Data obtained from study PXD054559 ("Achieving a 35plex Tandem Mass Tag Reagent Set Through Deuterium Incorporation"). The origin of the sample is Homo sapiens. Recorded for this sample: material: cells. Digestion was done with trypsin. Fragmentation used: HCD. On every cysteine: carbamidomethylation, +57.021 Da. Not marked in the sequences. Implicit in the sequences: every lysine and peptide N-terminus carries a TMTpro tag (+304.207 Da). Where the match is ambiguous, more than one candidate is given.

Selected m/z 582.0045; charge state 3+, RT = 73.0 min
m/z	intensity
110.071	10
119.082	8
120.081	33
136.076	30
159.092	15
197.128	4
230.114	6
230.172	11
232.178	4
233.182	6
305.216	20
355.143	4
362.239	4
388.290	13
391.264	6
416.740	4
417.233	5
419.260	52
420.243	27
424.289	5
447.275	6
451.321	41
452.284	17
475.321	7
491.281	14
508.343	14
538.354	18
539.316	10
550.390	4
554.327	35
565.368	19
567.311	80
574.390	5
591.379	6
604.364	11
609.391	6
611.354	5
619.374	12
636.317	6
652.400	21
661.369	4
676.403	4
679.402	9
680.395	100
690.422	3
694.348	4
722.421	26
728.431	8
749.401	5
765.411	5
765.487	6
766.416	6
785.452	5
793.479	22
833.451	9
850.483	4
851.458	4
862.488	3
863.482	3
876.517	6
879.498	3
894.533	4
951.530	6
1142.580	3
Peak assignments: y1 (451.321); y2 (508.343); y3 (591.379); y4 (722.421); y5 (850.483); y6 (951.530); b1 (420.243); b2 (567.311); b3 (680.395); b4 (793.479); b5 (894.533); y5-NH3 (833.451); y5-H2O++ (416.740); y5-NH3++ (417.233); b5-H2O (876.517); a2 (539.316); a3 (652.400); a4 (765.487); int TQ (230.114); imm. F (120.081); intact tag (305.216)
First choice: DFLITQMT(-h2o)GK
Confidence in the match: 75%